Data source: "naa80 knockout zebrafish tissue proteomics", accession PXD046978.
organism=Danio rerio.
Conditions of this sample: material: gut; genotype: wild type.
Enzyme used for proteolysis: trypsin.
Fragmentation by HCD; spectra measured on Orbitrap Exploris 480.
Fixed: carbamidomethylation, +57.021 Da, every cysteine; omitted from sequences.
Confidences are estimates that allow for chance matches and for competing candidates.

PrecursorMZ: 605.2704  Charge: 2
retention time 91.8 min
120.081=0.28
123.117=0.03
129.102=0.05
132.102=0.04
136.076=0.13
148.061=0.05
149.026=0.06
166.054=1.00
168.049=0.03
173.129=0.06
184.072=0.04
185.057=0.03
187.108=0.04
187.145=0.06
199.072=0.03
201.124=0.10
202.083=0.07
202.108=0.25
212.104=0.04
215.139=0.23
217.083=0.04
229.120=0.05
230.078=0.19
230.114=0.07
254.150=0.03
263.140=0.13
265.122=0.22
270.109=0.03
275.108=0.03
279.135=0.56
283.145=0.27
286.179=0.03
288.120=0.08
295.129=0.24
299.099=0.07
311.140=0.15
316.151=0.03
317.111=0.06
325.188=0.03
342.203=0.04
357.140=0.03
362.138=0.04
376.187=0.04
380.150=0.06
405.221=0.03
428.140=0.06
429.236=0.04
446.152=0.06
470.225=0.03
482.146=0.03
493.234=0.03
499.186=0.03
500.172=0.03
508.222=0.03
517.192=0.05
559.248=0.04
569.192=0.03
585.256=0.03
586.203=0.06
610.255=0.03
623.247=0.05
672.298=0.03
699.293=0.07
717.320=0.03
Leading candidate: NDSEASLIDVM[+15.9949], secure
PTMs: oxidation on M11; Chemical formula: C48H80N12O22S; Theoretical neutral mass: 1208.5231 Da; Explained intensity: 39%; Cleavages seen: 8 of 10; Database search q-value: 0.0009; Organism: Danio rerio; Measured neutral mass: 1208.526 Da; Termini: one end was not made by the enzyme; Order not shown by the fragments: N1-D2, S6-L7
Labelled peaks:
120.081=0.28 "?"
123.117=0.03 "?"
129.102=0.05 "?"
132.102=0.04 "?"
136.076=0.13 "?"
148.061=0.05 "?"
149.026=0.06 "?"
166.054=1.00 "y(1)"
168.049=0.03 "?"
173.129=0.06 "?"
184.072=0.04 "?"
185.057=0.03 "?"
187.108=0.04 "?"
187.145=0.06 "?"
199.072=0.03 "?"
201.124=0.10 "y(2)-CH4SO"
202.083=0.07 "a(2)"
202.108=0.25 "?"
212.104=0.04 "?"
215.139=0.23 "?"
217.083=0.04 "?"
229.120=0.05 "?"
230.078=0.19 "b(2)"
230.114=0.07 "?"
254.150=0.03 "?"
263.140=0.13 "?"
265.122=0.22 "y(2)"
270.109=0.03 "internal-SEA-H2O"
275.108=0.03 "?"
279.135=0.56 "?"
283.145=0.27 "?"
286.179=0.03 "?"
288.120=0.08 "internal-SEA"
295.129=0.24 "?"
299.099=0.07 "b(3)-H2O"
311.140=0.15 "?"
316.151=0.03 "y(3)-CH4SO"
317.111=0.06 "b(3)"
325.188=0.03 "?"
342.203=0.04 "internal-LID"
357.140=0.03 "?"
362.138=0.04 "y(3)-H2O"
376.187=0.04 "?"
380.150=0.06 "y(3)"
405.221=0.03 "?"
428.140=0.06 "b(4)-H2O"
429.236=0.04 "y(4)-CH4SO"
446.152=0.06 "b(4)"
470.225=0.03 "?"
482.146=0.03 "?"
493.234=0.03 "y(4)"
499.186=0.03 "?"
500.172=0.03 "?"
508.222=0.03 "?"
517.192=0.05 "b(5)"
559.248=0.04 "?"
569.192=0.03 "?"
585.256=0.03 "?"
586.203=0.06 "?"
610.255=0.03 "?"
623.247=0.05 "?"
672.298=0.03 "?"
699.293=0.07 "b(7)-H2O"
717.320=0.03 "?"